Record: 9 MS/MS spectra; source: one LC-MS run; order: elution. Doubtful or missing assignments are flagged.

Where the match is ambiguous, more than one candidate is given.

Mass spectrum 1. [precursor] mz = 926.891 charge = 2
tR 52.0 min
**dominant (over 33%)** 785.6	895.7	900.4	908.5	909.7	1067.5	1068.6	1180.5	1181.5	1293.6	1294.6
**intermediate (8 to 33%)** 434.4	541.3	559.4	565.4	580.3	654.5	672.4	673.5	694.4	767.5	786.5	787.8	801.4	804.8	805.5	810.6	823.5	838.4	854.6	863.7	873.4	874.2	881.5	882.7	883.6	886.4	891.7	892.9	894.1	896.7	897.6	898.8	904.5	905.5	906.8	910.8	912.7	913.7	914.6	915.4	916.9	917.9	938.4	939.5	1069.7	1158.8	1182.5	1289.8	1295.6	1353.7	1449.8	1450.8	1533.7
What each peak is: y11 1293.6 | y9 1067.5 | y10 1180.5 | y11 13C 1294.6 | y10 13C 1181.5 | y9 13C 1068.6 | b8 785.6 | b6 559.4 | y15(2+) 804.8 | y8 938.4 | b7 672.4 | y13 1449.8 | b9 914.6 | b8 13C 786.5 | b7-H2O 654.5 | y8 13C 939.5 | y7 823.5 | y6 694.4 | b8-H2O 767.5 | b6-H2O 541.3 | b7 13C 673.5 | y5 565.4 | y13 13C 1450.8 | y4 434.4 | b14 1533.7
Best candidate: DESAGVILEDEEMDGDK as its M+1 isotope, 99%
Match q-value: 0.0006
Species: Mus musculus
Neutral mass: 1851.767 Da (M+1 peak)

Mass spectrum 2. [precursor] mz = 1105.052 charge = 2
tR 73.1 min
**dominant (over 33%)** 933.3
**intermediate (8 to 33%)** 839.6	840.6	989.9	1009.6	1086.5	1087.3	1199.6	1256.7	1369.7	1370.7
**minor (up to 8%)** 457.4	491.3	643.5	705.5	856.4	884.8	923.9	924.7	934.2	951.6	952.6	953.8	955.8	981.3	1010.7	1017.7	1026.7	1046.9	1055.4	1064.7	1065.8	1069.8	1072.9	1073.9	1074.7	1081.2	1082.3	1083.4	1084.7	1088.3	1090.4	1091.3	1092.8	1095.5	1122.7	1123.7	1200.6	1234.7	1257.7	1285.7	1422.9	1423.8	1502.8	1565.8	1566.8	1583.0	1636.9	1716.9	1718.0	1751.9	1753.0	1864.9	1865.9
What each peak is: y16(2+) 933.3 | y7 839.6 | y17(2+) 989.9 | b12 1369.7 | b12 13C 1370.7 | y9 1009.6 | y7 13C 840.6 | b9 1086.5 | b10 1199.6 | b11 1256.7 | y10 1122.7 | y8 952.6 | y13 1583.0 | y12 1422.9 | b11 13C 1257.7 | y10 13C 1123.7 | y9 13C 1010.7 | y16 1864.9 | y3 457.4 | b16 13C 1753.0 | b16 1751.9 | b10 13C 1200.6 | y12 13C 1423.8 | b15 1636.9 | y16 13C 1865.9
Best candidate: VMLPGQC(cam)HYLGLPVADYFK as its M+1 isotope, 85%; or VMLPGQ(deam)C(cam)HYLGLPVADYFK, 10%
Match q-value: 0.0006
Species: Mus musculus
Neutral mass: 2208.089 Da (M+1 peak)

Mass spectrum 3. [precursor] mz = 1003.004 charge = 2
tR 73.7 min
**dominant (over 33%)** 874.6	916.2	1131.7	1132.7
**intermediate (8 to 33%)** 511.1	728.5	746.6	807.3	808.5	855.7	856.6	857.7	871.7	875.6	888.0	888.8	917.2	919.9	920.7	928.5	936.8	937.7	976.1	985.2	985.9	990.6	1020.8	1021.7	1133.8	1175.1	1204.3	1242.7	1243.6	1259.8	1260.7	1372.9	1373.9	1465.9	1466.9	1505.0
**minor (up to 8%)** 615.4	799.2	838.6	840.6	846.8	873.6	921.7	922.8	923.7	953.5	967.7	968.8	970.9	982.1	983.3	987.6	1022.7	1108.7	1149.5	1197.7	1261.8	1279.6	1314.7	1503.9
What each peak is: y10 1131.7 | y10 13C 1132.7 | b10 874.6 | b10-H2O 856.6 | y12 1372.9 | y11 1259.8 | y12 13C 1373.9 | b9 746.6 | y11-NH3 1242.7 | b9-H2O 728.5 | y11 13C 1260.7 | b10 13C 875.6 | y11-NH3 13C 1243.6 | b10-H2O 13C 857.7 | y13 13C 1505.0 | y13 1503.9 | b8-H2O 615.4 | b11-H2O 953.5 | b13 1197.7 | y19(2+) 967.7
Best candidate: AGGSASAMLQPLLDN(deam)QVGFK, 60%; or AGGSASAMLQPLLDNQ(deam)VGFK, 25%
Species: Mus musculus
Neutral mass: 2003.993 Da

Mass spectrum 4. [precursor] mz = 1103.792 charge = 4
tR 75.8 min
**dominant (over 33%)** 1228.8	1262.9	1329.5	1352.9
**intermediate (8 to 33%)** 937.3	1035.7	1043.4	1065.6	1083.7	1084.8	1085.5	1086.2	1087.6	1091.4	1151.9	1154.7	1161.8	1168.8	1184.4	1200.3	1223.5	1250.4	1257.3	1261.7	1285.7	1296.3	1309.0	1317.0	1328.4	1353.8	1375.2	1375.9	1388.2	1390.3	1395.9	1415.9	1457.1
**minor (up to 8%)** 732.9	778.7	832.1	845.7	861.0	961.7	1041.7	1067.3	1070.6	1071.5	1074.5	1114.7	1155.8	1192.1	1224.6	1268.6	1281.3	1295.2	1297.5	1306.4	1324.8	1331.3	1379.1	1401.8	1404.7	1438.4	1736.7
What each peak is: y32(3+) 1228.8 | y36(3+) or b13 1352.9 | b10 1085.5 | y24(2+) 1375.2 | y30(3+) 1161.8 | y25(2+) 1457.1 | y10 1154.7 | y11 1285.7 | y12-NH3 1415.9 | b15(2+) 832.1 | y10 13C 1155.8 | y7 845.7 | a13 1324.8
Best candidate: LNQATVTSNRPGLFYGQC(cam)SEIC(cam)GSNHSFMPIVLEM(ox)VPLK as its M+1 isotope, 65%; or LN(deam)QATVTSNRPGLFYGQC(cam)SEIC(cam)GSNHSFMPIVLEM(ox)VPLK, 5%; or LNQATVTSN(deam)RPGLFYGQC(cam)SEIC(cam)GSNHSFMPIVLEM(ox)VPLK, 5%
Neutral mass: 4411.139 Da (M+1 peak)

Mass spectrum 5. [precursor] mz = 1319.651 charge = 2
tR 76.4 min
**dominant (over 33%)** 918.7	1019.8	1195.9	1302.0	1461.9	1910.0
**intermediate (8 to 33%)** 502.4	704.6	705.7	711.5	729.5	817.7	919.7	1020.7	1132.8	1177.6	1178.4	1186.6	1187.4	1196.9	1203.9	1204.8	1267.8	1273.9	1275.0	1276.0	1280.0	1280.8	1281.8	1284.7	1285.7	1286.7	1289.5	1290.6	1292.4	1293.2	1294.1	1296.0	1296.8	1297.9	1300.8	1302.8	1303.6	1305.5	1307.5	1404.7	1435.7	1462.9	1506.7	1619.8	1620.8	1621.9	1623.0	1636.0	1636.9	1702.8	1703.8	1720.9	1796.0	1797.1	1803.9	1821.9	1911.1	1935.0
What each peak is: y21(2+) 1195.9 | y14 1461.9 | y9 1019.8 | y17 1910.0 | y8 918.7 | y10 1132.8 | y6 704.6 | y17 13C 1911.1 | y16 1796.0 | b9 1177.6 | y7 817.7 | b14 1619.8 | b13 1506.7 | y12-NH3 1300.8 | b16 1821.9 | y14 13C 1462.9 | y15 1621.9 | b17 1935.0 | b14 13C 1620.8 | y11 1203.9 | y16 13C 1797.1 | b15 1720.9 | b15-H2O 1702.8 | b6 729.5 | y11 13C 1204.8 | y9 13C 1020.7 | b12 1435.7 | b6-H2O 711.5 | b16-H2O 1803.9 | b9 13C 1178.4 | y4 502.4 | y6 13C 705.7 | y8 13C 919.7 | y15 13C 1623.0
Best candidate: TFHETLNC(pam)C(cam)GSNALTTLTTTILR, 90%
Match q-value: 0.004
Species: Mus musculus
Neutral mass: 2637.287 Da

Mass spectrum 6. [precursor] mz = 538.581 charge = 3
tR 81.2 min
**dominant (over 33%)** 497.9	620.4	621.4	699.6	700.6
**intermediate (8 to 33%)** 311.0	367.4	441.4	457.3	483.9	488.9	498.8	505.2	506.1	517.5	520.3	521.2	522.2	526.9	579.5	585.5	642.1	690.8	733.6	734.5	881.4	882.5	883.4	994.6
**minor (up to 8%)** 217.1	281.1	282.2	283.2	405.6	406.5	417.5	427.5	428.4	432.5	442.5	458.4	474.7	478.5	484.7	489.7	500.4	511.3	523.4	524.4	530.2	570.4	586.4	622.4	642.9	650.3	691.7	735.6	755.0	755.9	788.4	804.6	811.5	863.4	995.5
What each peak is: y11(2+) 699.6 | y4 620.4 | b9(2+) 497.9 | y4 13C 621.4 | y3 457.3 | b8 881.4 | y8-H2O(2+) 526.9 | y9(2+) 585.5 | b10(2+) 579.5 | b8(2+) 441.4 | b12(2+) 734.5 | b8 13C 882.5 | y10(2+) 642.1 | y5 733.6 | b9-H2O(2+) 488.9 | y4(2+) 311.0 | y5(2+) 367.4 | b9 994.6 | b2 217.1 | b8-H2O 863.4 | y3 13C 458.4 | y6 804.6 | b9 13C 995.5
Best candidate: DTDIVDEAIYYFK, carrying a sodium ion in place of a proton (+21.982 Da) at an undetermined site, 90%
Species: Mus musculus
Neutral mass: 1612.721 Da

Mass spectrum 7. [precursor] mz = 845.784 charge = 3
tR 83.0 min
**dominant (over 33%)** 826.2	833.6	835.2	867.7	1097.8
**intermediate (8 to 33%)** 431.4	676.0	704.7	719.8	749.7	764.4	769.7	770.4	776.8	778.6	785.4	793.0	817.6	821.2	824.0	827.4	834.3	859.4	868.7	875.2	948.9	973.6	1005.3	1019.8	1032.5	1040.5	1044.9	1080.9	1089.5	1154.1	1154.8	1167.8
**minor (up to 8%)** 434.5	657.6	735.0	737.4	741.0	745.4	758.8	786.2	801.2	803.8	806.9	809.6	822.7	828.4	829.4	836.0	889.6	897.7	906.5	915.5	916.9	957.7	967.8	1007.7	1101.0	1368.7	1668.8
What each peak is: y8 867.7 | b15(2+) 835.2 | b15-H2O(2+) 826.2 | y20(2+) 1097.8 | y17(2+) 948.9 | y18(2+) 1005.3 | y21(2+) 1154.1 | b14(2+) 785.4 | y8 13C 868.7 | y11 1167.8 | b7-NH3 or y7 770.4 | y16(2+) 875.2 | y19(2+) 1040.5 | y10 1080.9 | b12-H2O(2+) 676.0 | y4 431.4 | b15 1668.8 | y8(2+) 434.5 | y6 657.6 | b12 1368.7
Best candidate: VELNALM(ox)TDETISNVPILILGNK with a sodium ion in place of a proton (+21.982 Da); the site is not settled, 90%
Species: Mus musculus
Neutral mass: 2534.330 Da

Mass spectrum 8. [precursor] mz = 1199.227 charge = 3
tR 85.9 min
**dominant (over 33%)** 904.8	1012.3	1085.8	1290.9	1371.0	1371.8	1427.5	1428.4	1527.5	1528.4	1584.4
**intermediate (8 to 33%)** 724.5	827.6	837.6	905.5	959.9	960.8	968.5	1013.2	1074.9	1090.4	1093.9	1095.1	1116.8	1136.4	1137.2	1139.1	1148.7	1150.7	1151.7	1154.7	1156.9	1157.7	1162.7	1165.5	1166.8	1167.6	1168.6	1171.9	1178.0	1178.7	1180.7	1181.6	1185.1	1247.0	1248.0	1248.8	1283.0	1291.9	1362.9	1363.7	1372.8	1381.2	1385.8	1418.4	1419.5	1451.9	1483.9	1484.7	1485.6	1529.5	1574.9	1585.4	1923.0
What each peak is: y22(2+) 1371.0 | y23(2+) 1427.5 | y17(2+) 1012.3 | y15(2+) 904.8 | y25(2+) 1527.5 | y21(2+) 1290.9 | y26(2+) 1584.4 | y20(2+) 1248.0 | b8-H2O 837.6 | y18(2+) 1093.9 | b7-H2O 724.5 | b24(2+) 1451.9 | y9 1148.7
Best candidate: ELSVLSLIC(cam)SC(cam)FYSQPHPN(deam)TIYQYGDM(ox)EVK, 65%; or ELSVLSLIC(cam)SC(cam)FYSQPHPNTIYQ(deam)YGDM(ox)EVK, 15%; or ELSVLSLIC(cam)SC(cam)FYSQPHPNTIYQYGDM(ox)EVK as its M+1 isotope, 5%
Species: Mus musculus
Neutral mass: 3594.659 Da

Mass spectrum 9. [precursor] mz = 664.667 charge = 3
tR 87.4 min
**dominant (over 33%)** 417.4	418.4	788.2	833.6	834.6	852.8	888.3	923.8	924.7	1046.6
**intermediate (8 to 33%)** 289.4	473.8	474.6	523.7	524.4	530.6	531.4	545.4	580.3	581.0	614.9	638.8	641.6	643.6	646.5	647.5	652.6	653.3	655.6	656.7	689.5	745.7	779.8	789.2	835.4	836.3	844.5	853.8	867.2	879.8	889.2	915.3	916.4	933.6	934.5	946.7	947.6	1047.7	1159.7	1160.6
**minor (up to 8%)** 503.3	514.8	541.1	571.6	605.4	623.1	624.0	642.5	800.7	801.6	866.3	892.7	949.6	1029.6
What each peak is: b15(2+) 923.8 | y7 833.6 | b12(2+) 788.2 | b14(2+) 888.3 | b8 1046.6 | y4 418.4 | b13(2+) 852.8 | y7 13C 834.6 | y7(2+) 417.4 | b9(2+) 580.3 | b8 13C 1047.7 | b9 1159.7 | b9 13C 1160.6 | b7 933.6 | y12(2+) 745.7 | y11(2+) 652.6 | y8 946.7 | y5 531.4 | y9(2+) 530.6 | b7 13C 934.5 | y3 289.4 | y11-H2O(2+) 643.6 | b5 689.5 | y8(2+) 473.8 | b9-H2O(2+) 571.6 | b4 503.3 | b8-NH3 1029.6 | y13-H2O(2+) 800.7
Best candidate: QFVQWDELLC(pam)QLEAAK, 75%
Neutral mass: 1990.979 Da

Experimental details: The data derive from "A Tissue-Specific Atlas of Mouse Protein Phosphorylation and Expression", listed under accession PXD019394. Source species: Mus musculus. Recorded for this sample: run type: fraction series; material: brain; extract: whole proteome, in-gel tryptic digest; fraction: 11. The sample was digested using trypsin. For these measurements the instrument was LTQ Orbitrap and fragmentation was done by CID. Low-resolution MS/MS; allow 0.5 m/z on fragment masses.